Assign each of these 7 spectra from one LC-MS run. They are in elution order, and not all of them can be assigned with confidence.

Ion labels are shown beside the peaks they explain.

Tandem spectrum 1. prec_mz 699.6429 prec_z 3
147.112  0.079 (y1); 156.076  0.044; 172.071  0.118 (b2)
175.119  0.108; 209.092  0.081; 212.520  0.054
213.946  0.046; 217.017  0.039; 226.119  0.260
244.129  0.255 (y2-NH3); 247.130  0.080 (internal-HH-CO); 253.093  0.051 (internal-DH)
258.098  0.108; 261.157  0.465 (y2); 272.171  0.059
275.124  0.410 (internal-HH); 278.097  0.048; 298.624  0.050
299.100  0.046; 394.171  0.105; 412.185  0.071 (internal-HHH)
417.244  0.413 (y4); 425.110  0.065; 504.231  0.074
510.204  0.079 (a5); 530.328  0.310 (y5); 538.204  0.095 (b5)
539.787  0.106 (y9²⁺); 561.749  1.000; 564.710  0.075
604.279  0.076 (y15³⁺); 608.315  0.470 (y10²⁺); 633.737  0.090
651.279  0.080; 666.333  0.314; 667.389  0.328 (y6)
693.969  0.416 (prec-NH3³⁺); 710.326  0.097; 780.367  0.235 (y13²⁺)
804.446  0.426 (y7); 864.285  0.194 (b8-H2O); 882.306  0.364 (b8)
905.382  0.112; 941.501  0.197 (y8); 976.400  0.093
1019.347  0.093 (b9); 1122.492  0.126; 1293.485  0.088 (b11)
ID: GNDNHNN(+0.98)DHHHHHLGVNK - about even; else GNDNHN(+0.98)NDHHHHHLGVNK - less likely

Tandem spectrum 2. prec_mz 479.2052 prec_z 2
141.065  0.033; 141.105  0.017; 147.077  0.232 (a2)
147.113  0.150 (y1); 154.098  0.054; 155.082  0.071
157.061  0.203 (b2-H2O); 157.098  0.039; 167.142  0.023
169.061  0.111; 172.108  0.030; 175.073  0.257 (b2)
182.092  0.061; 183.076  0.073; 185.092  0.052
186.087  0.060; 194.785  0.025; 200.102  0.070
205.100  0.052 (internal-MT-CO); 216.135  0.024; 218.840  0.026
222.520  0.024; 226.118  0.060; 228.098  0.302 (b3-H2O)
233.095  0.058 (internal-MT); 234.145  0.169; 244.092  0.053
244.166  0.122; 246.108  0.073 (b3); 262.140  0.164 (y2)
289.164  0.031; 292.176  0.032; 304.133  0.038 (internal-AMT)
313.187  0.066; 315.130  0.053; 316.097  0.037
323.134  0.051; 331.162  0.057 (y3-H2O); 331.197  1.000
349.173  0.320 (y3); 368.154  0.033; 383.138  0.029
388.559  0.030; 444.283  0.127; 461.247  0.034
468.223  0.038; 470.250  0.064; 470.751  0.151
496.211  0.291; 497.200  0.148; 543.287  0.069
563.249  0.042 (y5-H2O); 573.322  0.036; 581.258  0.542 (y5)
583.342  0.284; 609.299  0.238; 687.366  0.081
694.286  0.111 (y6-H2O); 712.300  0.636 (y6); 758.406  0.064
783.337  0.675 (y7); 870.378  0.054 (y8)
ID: SSAMTMSDK - almost certain
Elemental formula: C36H64N10O16S2; Residues the ladder does not order: T5-M6

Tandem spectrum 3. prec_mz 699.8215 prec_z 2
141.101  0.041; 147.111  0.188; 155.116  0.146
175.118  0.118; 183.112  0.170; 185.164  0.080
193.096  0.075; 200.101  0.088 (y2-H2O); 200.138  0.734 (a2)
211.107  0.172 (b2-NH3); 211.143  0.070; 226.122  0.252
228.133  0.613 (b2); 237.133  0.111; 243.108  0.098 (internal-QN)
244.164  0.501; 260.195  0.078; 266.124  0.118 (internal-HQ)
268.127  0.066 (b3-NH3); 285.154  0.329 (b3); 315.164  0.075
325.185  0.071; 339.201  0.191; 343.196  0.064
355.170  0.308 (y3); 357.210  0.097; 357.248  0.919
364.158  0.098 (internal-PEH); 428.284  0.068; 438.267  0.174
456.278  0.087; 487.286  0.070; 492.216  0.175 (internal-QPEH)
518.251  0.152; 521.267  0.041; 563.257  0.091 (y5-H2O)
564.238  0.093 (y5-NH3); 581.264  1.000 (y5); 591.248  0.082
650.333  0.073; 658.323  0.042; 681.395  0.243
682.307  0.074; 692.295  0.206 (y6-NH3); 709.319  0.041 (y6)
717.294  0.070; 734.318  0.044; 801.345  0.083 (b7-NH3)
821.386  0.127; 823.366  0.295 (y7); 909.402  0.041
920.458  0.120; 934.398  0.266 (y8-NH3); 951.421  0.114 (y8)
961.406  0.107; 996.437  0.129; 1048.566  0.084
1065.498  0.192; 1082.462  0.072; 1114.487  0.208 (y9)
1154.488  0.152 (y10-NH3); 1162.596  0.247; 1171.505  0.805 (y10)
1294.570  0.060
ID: NLGYQNQPEHQA - almost certain
Elemental formula: C59H87N19O21; Residues the ladder does not order: N1-L2, P8-E9, H10-A12

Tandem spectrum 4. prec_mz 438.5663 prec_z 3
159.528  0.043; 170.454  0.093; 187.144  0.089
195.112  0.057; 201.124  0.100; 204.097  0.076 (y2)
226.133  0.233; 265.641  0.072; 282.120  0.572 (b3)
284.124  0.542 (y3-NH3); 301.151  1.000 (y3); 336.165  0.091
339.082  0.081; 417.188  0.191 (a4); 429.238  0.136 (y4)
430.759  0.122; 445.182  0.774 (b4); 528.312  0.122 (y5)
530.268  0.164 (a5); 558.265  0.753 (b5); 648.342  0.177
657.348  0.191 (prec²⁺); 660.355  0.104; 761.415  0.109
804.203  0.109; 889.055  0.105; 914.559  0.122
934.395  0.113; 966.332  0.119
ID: SGHYIVEVKPQG - almost certain
Elemental formula: C59H92N16O18; Residues the ladder does not order: S1-H3, V6-E7, Q11-G12

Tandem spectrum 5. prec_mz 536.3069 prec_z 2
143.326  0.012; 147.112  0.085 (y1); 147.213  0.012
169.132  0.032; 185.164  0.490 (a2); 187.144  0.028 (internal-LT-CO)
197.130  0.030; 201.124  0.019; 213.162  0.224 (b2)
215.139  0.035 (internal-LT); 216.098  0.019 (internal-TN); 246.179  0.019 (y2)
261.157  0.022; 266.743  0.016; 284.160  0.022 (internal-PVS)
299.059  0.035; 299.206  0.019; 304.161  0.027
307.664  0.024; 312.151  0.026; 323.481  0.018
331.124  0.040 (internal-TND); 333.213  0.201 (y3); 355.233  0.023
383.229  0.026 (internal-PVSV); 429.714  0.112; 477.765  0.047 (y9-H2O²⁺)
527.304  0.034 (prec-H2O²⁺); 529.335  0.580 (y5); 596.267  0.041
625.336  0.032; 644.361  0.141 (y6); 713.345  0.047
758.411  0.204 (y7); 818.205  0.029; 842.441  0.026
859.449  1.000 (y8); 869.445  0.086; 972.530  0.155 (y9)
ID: VLTNDPVSVK - almost certain
Elemental formula: C47H82N12O16; Residues the ladder does not order: P6-V7

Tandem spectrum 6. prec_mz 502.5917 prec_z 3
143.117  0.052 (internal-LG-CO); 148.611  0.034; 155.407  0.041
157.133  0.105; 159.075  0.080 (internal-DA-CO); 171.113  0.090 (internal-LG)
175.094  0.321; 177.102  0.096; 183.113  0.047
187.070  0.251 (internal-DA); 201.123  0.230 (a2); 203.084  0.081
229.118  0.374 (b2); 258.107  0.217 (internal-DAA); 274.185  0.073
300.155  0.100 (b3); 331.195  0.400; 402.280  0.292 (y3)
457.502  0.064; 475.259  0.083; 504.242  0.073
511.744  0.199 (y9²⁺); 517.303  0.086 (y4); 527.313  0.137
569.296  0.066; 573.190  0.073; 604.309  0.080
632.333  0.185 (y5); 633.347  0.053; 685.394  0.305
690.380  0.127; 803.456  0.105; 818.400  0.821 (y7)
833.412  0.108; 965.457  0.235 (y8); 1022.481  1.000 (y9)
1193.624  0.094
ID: LDAALGFGEDDVRK - almost certain
Elemental formula: C65H104N18O23; Residues the ladder does not order: L1-D2, A4-L5, G8-E9, V12-K14

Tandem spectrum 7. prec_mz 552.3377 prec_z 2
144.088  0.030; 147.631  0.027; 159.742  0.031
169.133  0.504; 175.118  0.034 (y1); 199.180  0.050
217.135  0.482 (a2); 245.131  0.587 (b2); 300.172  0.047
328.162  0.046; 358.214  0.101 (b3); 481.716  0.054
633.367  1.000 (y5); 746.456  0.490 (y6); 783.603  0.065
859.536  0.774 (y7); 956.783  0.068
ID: LMILPTFLR - almost certain
Elemental formula: C53H90N12O11S; Residues the ladder does not order: L1-M2, P5-L8

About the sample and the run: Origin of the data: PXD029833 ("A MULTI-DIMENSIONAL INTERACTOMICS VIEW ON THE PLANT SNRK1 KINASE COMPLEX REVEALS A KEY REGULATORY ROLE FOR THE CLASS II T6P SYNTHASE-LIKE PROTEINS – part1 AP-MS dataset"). Sample origin: Arabidopsis thaliana. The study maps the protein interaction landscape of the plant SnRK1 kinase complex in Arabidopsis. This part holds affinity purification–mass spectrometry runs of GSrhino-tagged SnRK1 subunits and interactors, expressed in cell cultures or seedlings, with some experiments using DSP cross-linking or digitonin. Proteins were cut into peptides with trypsin.